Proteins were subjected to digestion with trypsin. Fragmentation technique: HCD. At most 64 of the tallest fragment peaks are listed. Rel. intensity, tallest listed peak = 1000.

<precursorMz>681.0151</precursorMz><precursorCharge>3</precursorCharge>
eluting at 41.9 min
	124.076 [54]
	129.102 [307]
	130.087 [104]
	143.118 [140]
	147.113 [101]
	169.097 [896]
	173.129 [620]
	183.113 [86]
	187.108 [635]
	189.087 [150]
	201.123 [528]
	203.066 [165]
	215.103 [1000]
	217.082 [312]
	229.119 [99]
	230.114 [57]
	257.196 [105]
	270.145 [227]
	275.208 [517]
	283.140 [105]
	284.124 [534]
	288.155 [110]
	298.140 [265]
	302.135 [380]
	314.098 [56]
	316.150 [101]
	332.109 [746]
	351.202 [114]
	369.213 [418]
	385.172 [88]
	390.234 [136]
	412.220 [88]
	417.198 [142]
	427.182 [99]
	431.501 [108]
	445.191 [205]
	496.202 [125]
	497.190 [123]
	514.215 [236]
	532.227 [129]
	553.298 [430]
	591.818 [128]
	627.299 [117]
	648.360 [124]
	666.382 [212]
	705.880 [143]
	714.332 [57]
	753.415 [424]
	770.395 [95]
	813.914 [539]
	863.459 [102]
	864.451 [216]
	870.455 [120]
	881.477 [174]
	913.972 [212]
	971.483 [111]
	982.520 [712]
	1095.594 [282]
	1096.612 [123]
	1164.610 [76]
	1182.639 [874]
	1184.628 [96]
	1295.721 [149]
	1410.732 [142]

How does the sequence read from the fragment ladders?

Since the precursor at m/z 681.0151 has charge 3+, its neutral mass is 2040.023 Da.

y ladder as read from the C-terminus, with water plus a proton (19.018) as the base:
y1 147.113: +128.095 = K
y2 275.208: +128.095 = K
y3 390.234: +115.026 = D
y4 553.298: +163.064 = Y
y5 666.382: +113.084 = L/I
y6 753.415: +87.033 = S
y7 881.477: +128.062 = Q
y8 982.520: +101.043 = T
y9 1095.594: +113.074 = L/I
y10 1182.639: +87.045 = S
y11 1295.721: +113.082 = L/I
MH+ minus the last y ion: 745.31 = unidentified residues

b series, N-terminal end first, starting from the mass of a proton (1.007):
b2 215.103: +214.096 = perhaps D + V (order unknown)
b3 302.135: +87.032 = S

Given the precursor mass, the b ion at 302.135 and the y ion at 1295.721 break bonds that are 444.18 apart: unidentified residues

Partial sequence: (214.096 Da)S(444.18 Da)LSLTQSLYDKK. Any L could be I.

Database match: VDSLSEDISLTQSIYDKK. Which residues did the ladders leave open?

Gap 214.096 -> VD (214.095)
Gap 444.18 -> LSED (444.186)
Total: 2040.026 Da calculated, 2040.023 Da from the precursor.

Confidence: firm, 99%
Labelled peaks:
ion	m/z
y1-H2O	129.10
y1-NH3	130.09
y1	147.11
int. SL-CO	173.13
int. SL-H2O	183.11
a2	187.11
int. SE-CO	189.09
int. SL	201.12
int. DS	203.07
b2	215.10
int. SE	217.08
int. DI	229.12
int. TQ	230.11
y2-H2O	257.20
int. SLS-H2O	270.15
y2	275.21
b3-H2O	284.12
int. SLS	288.16
int. DSL-H2O	298.14
b3	302.14
int. SED-H2O	314.10
int. DSL	316.15
int. SED	332.11
y3	390.23
int. SLSE	417.20
int. LSED	445.19
y4	553.30
y10²⁺	591.82
y11²⁺	648.36
y5	666.38
y12²⁺	705.88
y6	753.42
y13²⁺	770.40
y14²⁺	813.91
y7-H2O	863.46
y7-NH3	864.45
y15²⁺	870.46
y7	881.48
y16²⁺	913.97
y17²⁺	971.48
y8	982.52
y9	1095.59
y10	1182.64
y11	1295.72